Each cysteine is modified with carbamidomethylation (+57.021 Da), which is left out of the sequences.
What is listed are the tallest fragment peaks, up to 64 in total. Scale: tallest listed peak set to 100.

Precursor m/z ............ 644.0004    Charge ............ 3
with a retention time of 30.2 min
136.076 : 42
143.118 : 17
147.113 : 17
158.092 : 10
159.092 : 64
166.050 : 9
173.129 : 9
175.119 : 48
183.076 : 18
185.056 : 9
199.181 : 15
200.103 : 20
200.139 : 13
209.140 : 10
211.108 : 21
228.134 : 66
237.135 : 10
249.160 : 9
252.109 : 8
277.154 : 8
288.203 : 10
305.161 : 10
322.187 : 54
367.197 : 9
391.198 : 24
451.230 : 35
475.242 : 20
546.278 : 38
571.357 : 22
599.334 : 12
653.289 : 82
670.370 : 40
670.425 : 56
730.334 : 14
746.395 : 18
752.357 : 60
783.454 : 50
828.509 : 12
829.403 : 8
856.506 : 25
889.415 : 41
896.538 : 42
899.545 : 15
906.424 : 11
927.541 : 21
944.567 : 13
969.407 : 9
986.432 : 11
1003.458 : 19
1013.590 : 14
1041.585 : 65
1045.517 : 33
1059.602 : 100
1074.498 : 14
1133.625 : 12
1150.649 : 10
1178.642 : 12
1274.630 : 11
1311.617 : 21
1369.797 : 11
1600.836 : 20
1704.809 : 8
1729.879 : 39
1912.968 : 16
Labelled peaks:
* 175.119 = y1+
* 322.187 = y2+
* 451.230 = y3+
* 653.289 = y5+
* 752.357 = y6+
* 889.415 = y7+
* 1003.458 = y8+
* 1074.498 = y9+
* 571.357 = b5+
* 670.425 = b6+
* 856.506 = b7+
* 927.541 = b8+
* 1041.585 = b9+
* 1178.642 = b10+
* 158.092 = y1-NH3+
* 305.161 = y2-NH3+
* 986.432 = y8-NH3+
* 828.509 = a7+
* 899.545 = a8+
* 1013.590 = a9+
* 1150.649 = a10+
* 209.140 = internal HV-CO
* 237.135 = internal HV
* 252.109 = internal NH
* 159.092 = imm W
What it could be: {"RILSTVWANHVSDEFR": "99%"}
Mods: none | Theoretical neutral mass: 1928.9857 Da | Mass error: -3.3 ppm | Share of listed intensity explained: 46% | Protein's organism: Plasmodium falciparum | Precursor neutral mass: 1928.979 Da | Residues whose order the peaks leave open: R1-T5, S12-D13

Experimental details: The sample was sourced from Plasmodium falciparum 3D7. Co-immunoprecipitation of HA-tagged PfMed31 from P. falciparum 3D7 parasites; bound proteins analysed by LC-MS/MS on a Q Exactive. The sample: strain: 3D7; genotype: PfMed31 HA-tagged; treatment: bait: PfMed31-HA. Digestion enzyme: trypsin. The measurements were made on Q Exactive.